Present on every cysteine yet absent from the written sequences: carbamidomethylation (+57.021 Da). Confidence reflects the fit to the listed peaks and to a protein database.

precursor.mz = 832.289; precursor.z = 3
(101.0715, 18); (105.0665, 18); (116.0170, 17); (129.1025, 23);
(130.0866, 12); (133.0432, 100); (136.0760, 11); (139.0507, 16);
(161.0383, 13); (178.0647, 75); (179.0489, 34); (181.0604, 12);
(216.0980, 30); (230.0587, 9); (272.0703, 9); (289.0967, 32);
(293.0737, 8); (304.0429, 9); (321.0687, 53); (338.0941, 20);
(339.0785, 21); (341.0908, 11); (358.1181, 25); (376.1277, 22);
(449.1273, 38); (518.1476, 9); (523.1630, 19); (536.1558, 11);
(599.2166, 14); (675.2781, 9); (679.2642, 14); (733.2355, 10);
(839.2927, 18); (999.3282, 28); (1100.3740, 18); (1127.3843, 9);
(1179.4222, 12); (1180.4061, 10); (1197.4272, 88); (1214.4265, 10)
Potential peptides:
- SQCCQSVCCQPTCCRPSCC 99%
PTMs: only the fixed ones
Molecular formula: C89H147N33O35S8
Matched intensity: 70%
Protein match: Keratin-associated protein 4-6 (KRTAP4-6, Q9BYQ5)
Ion assignments: {"133.0432": "immonium C(cam)", "1197.4272": "y9", "321.0687": "y2-18", "449.1273": "internal QCC", "179.0489": "y1", "289.0967": "internal QC", "216.0980": "b2", "999.3282": "y7", "358.1181": "b3-18", "376.1277": "b3", "339.0785": "y2", "523.1630": "y4", "101.0715": "immonium Q", "1100.3740": "y8", "839.2927": "y6", "679.2642": "y5", "599.2166": "y9^2+", "161.0383": "y1-18", "1179.4222": "y9-18", "536.1558": "b4", "1180.4061": "y9-17", "733.2355": "b6-18", "518.1476": "b4-18"}

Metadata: Taxonomy: Homo sapiens. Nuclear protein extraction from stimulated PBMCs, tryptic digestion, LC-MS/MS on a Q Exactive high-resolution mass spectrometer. Conditions of this sample: material: peripheral blood mononuclear cells; treatment: inflammatory stimulation; extract: nuclear proteins; method: Q Exactive LC-MS/MS. Spectra were acquired by HCD fragmentation.